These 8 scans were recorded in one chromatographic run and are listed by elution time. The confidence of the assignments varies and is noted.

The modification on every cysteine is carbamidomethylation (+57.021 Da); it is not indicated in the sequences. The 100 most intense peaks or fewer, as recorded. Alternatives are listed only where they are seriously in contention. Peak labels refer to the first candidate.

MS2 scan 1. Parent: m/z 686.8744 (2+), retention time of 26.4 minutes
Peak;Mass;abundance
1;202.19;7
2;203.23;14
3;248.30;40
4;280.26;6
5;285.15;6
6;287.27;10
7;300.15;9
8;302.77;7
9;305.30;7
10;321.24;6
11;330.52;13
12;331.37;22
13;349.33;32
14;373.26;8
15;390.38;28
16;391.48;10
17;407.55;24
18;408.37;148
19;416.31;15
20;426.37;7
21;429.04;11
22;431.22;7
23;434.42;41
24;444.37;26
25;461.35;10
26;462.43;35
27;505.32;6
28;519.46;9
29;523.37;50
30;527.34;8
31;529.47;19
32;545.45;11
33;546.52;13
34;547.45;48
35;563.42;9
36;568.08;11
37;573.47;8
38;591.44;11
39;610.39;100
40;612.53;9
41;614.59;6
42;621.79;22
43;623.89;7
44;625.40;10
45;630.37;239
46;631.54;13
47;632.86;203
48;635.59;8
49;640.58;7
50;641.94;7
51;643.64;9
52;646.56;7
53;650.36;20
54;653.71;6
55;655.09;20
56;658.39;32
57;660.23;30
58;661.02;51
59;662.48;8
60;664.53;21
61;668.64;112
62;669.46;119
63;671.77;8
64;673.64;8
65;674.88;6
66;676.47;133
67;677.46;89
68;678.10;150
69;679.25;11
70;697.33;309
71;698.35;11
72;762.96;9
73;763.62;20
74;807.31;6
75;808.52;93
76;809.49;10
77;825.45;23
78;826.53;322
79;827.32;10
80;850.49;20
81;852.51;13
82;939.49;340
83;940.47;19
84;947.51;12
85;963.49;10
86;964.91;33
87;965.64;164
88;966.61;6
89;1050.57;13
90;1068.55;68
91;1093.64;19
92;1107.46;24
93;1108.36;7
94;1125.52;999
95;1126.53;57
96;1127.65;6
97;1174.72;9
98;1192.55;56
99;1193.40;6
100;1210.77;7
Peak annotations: y3 +QVR[Label:13C(6)] at 408.37, y4 +D at 523.37, y5 +S at 610.39, y6 +S at 697.33, y6++ at 349.33, y7 +E at 826.53, y8 +L at 939.49, y9 +E at 1068.55, y10 +G at 1125.52, y11++ +K[Label:13C(6)] at 630.37, b2 +LK[Label:13C(6)] at 248.30, b4 +GE at 434.42, b5 +L at 547.45, b6 +E at 676.47, b7 +S at 763.62, b8 +S at 850.49, b9 +D at 965.64, b11 +QV at 1192.55, y3-H2O at 390.38, y7-H2O at 808.52, y10-H2O at 1107.46, b6-H2O at 658.39, precursor-H2O++ at 678.10, y3-H2O iso1 at 391.48, y6 iso1 at 698.35, y7-H2O iso1 at 809.49, y8 iso1 at 940.47, b9 iso1 at 966.61, y10-H2O iso1 at 1108.36, y10 iso1 at 1126.53, b11 iso1 at 1193.40
Best hit: LK[Label:13C(6)]GELESSDQVR[Label:13C(6)], probability 99%
Elemental formula: C44[13C]12H97N17O22
Precursor error: -3.9 ppm
Bonds covered: 10 of 11
Measured neutral mass: 1371.734 Da
Order not fixed by the main ion series: Q10-V11

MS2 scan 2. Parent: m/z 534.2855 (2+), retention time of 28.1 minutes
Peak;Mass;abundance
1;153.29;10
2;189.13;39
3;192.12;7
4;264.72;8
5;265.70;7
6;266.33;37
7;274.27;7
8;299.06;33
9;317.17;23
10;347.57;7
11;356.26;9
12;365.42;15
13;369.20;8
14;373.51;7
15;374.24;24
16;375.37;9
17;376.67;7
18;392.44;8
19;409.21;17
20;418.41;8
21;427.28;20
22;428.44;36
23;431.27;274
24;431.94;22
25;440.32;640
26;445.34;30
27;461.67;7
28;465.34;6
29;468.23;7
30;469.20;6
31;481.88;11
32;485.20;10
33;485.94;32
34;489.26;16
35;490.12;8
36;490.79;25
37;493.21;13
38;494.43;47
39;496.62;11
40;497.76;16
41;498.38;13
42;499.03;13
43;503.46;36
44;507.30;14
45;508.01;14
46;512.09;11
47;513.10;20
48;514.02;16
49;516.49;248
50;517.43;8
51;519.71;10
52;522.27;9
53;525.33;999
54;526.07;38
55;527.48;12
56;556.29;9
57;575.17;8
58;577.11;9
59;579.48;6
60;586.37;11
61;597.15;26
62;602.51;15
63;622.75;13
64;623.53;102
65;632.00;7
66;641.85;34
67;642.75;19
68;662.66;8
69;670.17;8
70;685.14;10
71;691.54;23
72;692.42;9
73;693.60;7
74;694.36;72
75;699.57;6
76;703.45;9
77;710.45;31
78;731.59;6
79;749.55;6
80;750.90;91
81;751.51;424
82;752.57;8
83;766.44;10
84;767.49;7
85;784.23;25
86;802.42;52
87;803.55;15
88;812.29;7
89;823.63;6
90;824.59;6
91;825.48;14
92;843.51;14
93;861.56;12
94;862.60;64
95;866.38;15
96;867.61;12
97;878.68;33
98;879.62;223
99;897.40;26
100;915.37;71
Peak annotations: y2 +LK[Label:13C(6)] at 266.33, y4 +EV at 494.43, y5 +E at 623.53, y7 +GA at 751.51, y8 +Q at 879.62, y8++ at 440.32, y9++ +T at 490.79, b2 +ST at 189.13, b3 +Q at 317.17, b4 +G at 374.24, b5 +A at 445.34, b8 +EEV at 802.42, y8-NH3 at 862.60, y8-H2O++ at 431.27, b5-H2O at 427.28, precursor-H2O++ at 525.33, b4 iso1 at 375.37, y7 iso1 at 752.57, b8 iso1 at 803.55
Best hit: STQGAEEVLK[Label:13C(6)], probability 99%
Elemental formula: C38[13C]6H76N12O18
Precursor error: -3.5 ppm
Bonds covered: 7 of 9
Measured neutral mass: 1066.556 Da
Order not fixed by the main ion series: E7-V8, L9-K10

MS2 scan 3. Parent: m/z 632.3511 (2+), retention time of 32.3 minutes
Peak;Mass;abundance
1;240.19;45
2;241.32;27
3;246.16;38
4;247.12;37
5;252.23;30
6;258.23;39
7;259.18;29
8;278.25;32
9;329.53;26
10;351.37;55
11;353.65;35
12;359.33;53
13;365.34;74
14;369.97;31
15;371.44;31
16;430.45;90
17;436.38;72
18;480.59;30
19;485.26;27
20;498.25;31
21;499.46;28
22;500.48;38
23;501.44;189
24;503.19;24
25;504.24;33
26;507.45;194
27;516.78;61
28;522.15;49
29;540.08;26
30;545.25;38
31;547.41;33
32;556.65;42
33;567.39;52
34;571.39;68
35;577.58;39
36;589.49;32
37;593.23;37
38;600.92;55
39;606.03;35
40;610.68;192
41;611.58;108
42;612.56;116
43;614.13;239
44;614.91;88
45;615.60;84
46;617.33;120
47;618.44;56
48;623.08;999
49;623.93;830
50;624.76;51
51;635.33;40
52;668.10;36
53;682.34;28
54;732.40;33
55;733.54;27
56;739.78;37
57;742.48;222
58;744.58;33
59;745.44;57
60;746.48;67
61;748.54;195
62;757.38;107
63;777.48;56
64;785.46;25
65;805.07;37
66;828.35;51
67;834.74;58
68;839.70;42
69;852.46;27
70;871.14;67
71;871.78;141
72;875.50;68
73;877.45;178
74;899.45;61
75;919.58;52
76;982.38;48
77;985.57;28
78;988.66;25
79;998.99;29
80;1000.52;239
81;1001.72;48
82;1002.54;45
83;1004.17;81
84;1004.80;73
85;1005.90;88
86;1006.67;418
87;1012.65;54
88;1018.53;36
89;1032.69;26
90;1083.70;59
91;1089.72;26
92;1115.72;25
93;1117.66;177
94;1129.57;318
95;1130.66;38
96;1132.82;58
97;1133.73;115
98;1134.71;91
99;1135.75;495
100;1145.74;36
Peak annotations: no assignments
Best hit: no peptide assigned
Measured neutral mass: 1262.688 Da

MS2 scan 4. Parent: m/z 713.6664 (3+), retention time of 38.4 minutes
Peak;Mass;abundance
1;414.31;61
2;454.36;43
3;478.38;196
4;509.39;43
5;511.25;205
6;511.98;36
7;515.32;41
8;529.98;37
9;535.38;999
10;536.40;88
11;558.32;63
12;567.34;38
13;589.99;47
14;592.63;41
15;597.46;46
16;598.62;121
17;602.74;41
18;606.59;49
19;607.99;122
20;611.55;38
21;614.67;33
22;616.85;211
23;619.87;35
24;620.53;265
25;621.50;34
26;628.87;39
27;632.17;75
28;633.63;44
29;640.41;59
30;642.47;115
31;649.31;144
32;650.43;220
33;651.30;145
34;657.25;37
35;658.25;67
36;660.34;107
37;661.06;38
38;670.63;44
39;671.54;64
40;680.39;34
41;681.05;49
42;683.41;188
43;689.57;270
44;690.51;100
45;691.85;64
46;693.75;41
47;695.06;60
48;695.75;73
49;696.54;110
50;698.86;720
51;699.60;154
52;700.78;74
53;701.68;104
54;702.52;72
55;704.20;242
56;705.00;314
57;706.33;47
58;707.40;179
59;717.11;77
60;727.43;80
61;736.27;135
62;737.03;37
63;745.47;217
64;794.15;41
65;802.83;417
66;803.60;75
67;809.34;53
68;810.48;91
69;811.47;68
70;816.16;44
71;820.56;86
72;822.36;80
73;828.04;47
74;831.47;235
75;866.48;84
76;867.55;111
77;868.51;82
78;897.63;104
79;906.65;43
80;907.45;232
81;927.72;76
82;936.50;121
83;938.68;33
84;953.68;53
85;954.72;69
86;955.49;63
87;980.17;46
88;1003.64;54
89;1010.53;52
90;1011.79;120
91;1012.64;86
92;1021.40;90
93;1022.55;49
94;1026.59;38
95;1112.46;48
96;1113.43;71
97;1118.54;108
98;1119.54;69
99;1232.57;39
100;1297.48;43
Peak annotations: y4 at 478.38, y5 +G at 535.38, y6 +D at 650.43, y7 +G at 707.40, y8 +L at 820.56, y9 +S at 907.45, y13++ at 640.41, y17++ at 867.55, y21++ at 1026.59, b13 at 1232.57, b13++ at 616.85, b14++ +S at 660.34, b16++ +LG at 745.47, b18++ +DG at 831.47, b20++ +PL at 936.50, b13-H2O++ or y18+++ at 607.99, b17++ or y16++ at 802.83, y5 iso1 at 536.40
Best hit: SSSGSEHSTEGSVSLGDGPLSR[Label:13C(6)], probability 99%
Elemental formula: C78[13C]6H137N27O38
Precursor error: -2.1 ppm
Bonds covered: 10 of 21
Measured neutral mass: 2137.977 Da
Order not fixed by the main ion series: S2-S5, E6-T9, E10-V13, P19-L20, S21-R22

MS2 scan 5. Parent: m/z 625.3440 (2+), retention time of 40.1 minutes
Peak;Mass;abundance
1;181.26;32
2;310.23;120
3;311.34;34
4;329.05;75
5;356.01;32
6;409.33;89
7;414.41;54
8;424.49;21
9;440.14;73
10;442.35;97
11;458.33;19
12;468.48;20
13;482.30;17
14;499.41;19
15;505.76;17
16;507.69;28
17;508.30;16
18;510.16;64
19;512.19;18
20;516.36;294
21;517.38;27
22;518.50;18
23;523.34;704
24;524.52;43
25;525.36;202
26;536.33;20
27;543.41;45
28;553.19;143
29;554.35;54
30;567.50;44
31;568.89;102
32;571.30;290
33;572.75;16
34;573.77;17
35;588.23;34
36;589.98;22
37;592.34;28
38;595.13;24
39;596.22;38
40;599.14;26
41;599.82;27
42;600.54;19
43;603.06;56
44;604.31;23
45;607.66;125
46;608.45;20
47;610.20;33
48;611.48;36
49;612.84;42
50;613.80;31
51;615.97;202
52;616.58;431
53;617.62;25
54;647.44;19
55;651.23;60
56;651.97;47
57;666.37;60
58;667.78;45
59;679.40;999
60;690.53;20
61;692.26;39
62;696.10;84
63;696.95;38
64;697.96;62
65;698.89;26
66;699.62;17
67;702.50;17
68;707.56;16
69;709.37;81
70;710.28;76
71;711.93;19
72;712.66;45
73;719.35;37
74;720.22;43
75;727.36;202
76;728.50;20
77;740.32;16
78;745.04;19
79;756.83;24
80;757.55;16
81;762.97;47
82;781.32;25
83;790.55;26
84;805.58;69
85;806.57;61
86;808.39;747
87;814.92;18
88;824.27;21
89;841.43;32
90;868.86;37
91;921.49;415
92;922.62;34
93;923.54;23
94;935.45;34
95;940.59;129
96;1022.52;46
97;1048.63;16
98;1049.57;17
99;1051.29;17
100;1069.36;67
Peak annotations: y1 +R[Label:13C(6)] at 181.26, y2 +E at 310.23, y3 +V at 409.33, y4 +N at 523.34, y6 +GV at 679.40, y7 +E at 808.39, y8 +L at 921.49, y9++ +Q at 525.36, y10++ +S at 568.89, b4 at 442.35, b5 +E at 571.30, b7 +GV at 727.36, b8 +N at 841.43, b9 +V at 940.59, y5-H2O at 604.31, y9-H2O++ at 516.36, b5-H2O at 553.19, b7-H2O at 709.37, precursor-H2O++ at 616.58, y4 iso1 at 524.52, b7 iso1 at 728.50
Best hit: LSQLEGVNVER[Label:13C(6)], probability 99%
Elemental formula: C46[13C]6H90N16O19
Precursor error: -2.8 ppm
Bonds covered: 9 of 10
Measured neutral mass: 1248.673 Da
Order not fixed by the main ion series: G6-V7

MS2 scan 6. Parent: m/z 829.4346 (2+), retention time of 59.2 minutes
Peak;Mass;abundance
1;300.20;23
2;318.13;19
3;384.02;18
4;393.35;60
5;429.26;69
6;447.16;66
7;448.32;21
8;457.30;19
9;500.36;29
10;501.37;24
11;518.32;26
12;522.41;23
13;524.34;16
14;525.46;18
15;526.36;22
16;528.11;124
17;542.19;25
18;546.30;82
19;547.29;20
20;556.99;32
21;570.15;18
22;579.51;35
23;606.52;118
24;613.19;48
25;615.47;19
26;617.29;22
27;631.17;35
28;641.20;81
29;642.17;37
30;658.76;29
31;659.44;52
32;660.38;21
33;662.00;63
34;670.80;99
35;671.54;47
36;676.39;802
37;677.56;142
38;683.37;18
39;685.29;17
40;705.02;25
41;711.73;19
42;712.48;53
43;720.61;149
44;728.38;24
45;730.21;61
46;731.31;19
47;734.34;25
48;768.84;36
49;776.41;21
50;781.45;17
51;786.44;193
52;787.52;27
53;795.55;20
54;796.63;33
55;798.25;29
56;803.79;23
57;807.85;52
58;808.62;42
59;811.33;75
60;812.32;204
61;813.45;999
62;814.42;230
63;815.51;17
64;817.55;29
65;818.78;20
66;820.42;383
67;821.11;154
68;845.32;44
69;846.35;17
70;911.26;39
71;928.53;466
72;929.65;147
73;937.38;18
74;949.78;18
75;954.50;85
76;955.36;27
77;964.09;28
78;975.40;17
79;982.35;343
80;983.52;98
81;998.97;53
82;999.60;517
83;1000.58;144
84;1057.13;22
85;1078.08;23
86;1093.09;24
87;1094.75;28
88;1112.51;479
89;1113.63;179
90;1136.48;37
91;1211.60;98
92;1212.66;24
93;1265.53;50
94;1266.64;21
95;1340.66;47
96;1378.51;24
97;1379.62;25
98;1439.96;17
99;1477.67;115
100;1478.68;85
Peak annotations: y3 +LVR[Label:13C(6)] at 393.35, y4 +E at 522.41, y5 +G at 579.51, y6 +P at 676.39, y7 +H at 813.45, y8 +D at 928.53, y9 +A at 999.60, y9++ at 500.36, y10 +L at 1112.51, y11 +V at 1211.60, y11++ at 606.52, y12 +E at 1340.66, y12++ at 670.80, y13++ +V at 720.61, b4 at 447.16, b5 +V at 546.30, b8 +LAD at 845.32, b9 +H at 982.35, b11 +PG at 1136.48, b12 +E at 1265.53, b13 +L at 1378.51, b14 +V at 1477.67, y7-H2O at 795.55, b3-H2O at 300.20, b4-H2O at 429.26, b5-H2O at 528.11, b6-H2O at 641.20, b7-H2O at 712.48, a5 at 518.32, a9 at 954.50, precursor-H2O++ at 820.42, b4 iso1 at 448.32, b5 iso1 at 547.29, b6-H2O iso1 at 642.17, y6 iso1 at 677.56, y7 iso1 at 814.42, b8 iso1 at 846.35, y8 iso1 at 929.65, b9 iso1 at 983.52, y9 iso1 at 1000.58, y10 iso1 at 1113.63, y11 iso1 at 1212.66, b12 iso1 at 1266.64, b13 iso1 at 1379.62, b14 iso1 at 1478.68
Best hit: SMVEVLADHPGELVR[Label:13C(6)], probability 99%
Elemental formula: C65[13C]6H118N20O23S
Precursor error: -3.3 ppm
Bonds covered: 13 of 14
Measured neutral mass: 1656.855 Da
Order not fixed by the main ion series: S1-M2

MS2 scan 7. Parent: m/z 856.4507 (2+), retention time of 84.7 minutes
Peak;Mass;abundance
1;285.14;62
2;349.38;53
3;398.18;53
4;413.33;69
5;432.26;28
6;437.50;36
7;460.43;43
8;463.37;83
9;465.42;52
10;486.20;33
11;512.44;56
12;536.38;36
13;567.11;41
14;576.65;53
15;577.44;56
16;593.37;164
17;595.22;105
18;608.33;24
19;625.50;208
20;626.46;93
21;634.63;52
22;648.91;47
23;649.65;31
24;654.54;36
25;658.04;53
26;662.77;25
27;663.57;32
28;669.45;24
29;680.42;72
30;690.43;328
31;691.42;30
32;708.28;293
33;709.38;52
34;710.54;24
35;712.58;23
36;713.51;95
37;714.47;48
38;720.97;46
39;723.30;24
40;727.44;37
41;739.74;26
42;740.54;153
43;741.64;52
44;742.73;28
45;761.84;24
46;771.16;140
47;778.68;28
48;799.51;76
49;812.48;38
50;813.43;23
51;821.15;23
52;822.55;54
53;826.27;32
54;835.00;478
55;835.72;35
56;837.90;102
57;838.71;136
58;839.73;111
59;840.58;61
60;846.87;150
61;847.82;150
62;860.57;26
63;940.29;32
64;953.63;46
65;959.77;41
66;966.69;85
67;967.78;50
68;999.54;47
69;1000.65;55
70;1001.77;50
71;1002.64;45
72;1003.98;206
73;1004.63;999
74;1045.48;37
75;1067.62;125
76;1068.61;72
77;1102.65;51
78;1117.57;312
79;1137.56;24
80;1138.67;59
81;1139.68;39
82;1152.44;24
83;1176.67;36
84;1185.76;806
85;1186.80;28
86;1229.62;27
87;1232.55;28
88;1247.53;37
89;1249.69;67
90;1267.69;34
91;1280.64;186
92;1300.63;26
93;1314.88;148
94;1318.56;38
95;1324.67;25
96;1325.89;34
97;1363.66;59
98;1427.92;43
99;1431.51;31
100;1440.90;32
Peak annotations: y5 at 536.38, y9 at 1004.63, y10 +L at 1117.57, y11 +Y at 1280.64, b4 at 432.26, b5 +Y at 595.22, b6 +L at 708.28, b11 at 1247.53, b12 +A at 1318.56, b6-H2O at 690.43, b9-H2O at 1045.48, b11-H2O at 1229.62, b12-H2O at 1300.63, b6-H2O iso1 at 691.42, b6 iso1 at 709.38
Best hit: TGLCYLPEELAALQK[Label:13C(6)], probability 99%
Elemental formula: C70[13C]6H124N18O24S
Precursor error: -5.2 ppm
Bonds covered: 6 of 14
Measured neutral mass: 1710.887 Da
Order not fixed by the main ion series: T1-C4, P7-L10, L13-K15

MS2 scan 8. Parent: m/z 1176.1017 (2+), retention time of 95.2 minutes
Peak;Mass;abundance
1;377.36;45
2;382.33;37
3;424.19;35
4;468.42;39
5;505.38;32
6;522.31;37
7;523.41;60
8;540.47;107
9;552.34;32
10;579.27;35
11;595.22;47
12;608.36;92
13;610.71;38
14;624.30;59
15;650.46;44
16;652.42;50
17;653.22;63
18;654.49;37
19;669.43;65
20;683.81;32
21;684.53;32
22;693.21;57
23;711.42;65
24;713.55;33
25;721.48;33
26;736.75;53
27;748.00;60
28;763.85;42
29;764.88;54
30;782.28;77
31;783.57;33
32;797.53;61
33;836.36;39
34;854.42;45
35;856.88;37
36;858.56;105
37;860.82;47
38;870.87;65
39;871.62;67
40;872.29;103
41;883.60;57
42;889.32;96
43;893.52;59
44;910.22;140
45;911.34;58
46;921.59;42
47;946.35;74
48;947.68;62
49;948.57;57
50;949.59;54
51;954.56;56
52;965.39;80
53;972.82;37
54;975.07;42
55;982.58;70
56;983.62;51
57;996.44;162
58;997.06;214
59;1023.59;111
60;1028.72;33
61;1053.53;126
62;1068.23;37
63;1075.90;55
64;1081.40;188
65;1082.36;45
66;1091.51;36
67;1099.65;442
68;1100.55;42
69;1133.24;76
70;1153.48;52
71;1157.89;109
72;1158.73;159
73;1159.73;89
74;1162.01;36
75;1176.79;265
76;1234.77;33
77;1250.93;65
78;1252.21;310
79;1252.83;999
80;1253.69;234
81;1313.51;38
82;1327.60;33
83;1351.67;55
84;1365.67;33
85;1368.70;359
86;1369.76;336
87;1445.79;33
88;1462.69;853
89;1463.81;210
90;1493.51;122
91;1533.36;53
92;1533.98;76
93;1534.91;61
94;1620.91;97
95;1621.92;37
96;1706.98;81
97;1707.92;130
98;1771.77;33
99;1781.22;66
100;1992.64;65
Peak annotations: y6 at 711.42, y7 +F at 858.56, y11 at 1252.83, y12 +L at 1365.67, y13 +P at 1462.69, y15 +SA at 1620.91, b8 at 889.32, b10 +PL at 1099.65, b14 at 1493.51, b16 +FM at 1771.77, y8-NH3 at 954.56, y11-H2O at 1234.77, y13-NH3 at 1445.79, b8-NH3 at 872.29, b10-H2O at 1081.40, b10 iso1 at 1100.55, y11 iso1 at 1253.69, y13 iso1 at 1463.81, y15 iso1 at 1621.92
Best hit: SLIEQCSAPLPPSIFMELANK[Label:13C(6)], probability 99%
Elemental formula: C98[13C]6H169N25O32S2
Precursor error: -5.1 ppm
Bonds covered: 7 of 20
Measured neutral mass: 2350.189 Da
Order not fixed by the main ion series: S1-C6, S7-A8, P11-I14, E17-K21

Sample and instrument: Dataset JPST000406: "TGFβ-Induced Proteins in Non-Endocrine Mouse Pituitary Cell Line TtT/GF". In terms of species, the sample is from Mus musculus. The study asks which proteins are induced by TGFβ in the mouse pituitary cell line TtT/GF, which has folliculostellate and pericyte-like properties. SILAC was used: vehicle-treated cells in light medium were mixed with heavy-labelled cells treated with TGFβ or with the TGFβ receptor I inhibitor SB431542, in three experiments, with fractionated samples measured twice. Sample conditions: strain: TtT/GF; material: cultured cells; silac mix: vehicle (light) and TGFβ (heavy); fraction: fraction 4. The digesting enzyme was trypsin. The experiment used LTQ Orbitrap as its mass spectrometer. Low-resolution MS/MS; allow 0.5 m/z on fragment masses.